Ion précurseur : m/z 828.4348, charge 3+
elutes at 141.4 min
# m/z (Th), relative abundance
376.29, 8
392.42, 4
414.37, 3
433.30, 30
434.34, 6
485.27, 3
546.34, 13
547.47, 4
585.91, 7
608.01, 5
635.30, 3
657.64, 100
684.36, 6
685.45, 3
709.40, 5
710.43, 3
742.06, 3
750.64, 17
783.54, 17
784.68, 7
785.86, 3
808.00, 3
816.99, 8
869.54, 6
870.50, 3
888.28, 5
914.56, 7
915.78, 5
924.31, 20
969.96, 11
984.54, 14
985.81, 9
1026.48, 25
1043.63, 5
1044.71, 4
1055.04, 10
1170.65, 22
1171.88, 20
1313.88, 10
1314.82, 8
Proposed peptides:
1. (tmt)-AIAAGAVMEGNVWDC(cam)YLGK(tmt) [0.99]
PTMs: a TMT 6/10/11-plex tag on the N-terminus, carbamidomethylation on C15 and a TMT 6/10/11-plex tag on K19 | Theoretical neutral mass: 2482.2754 Da | Error: +2.9 ppm | Matched intensity: 77% | Protein match: NADH-dependent butanol dehydrogenase A (PAPYR_276, A0ABQ8UVA6) | Residues: 108-126 | Measured neutral mass: 2482.283 Da
Annotation: 376.29: y(1)+ +K(tmt) | 433.30: y(2)+ +G | 546.34: y(3)+ +L | 709.40: y(4)+ +Y | 869.54: y(5)+ +C(cam) | 984.54: y(6)+ +D | 1170.65: y(7)+ +W | 585.91: y(7)++ | 635.30: y(8)++ +V | 414.37: b(2)+ +(tmt)-AI | 485.27: b(3)+ +A | 684.36: b(6)+ +AGA | 783.54: b(7)+ +V | 914.56: b(8)+ +M | 1043.63: b(9)+ +E | 608.01: b(11)++ +GN | 1313.88: b(12)+ +V | 657.64: b(12)++ | 750.64: b(13)++ +W | 808.00: b(14)++ +D | 1026.48: b(17)++ or y(17)-H2O++ | 434.34: y(2)+ M+1 | 547.47: y(3)+ M+1 | 685.45: b(6)+ M+1 | 784.68: b(7)+ M+1 | 870.50: y(5)+ M+1 | 1044.71: b(9)+ M+1 | 1314.82: b(12)+ M+1

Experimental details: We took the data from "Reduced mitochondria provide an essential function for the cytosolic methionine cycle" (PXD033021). Sample origin: Paratrimastix pyriformis. Digestion: trypsin. Mass spectrometer: Orbitrap Fusion. Fragmentation method: CID. The fragment scans are low resolution (about ±0.5 m/z).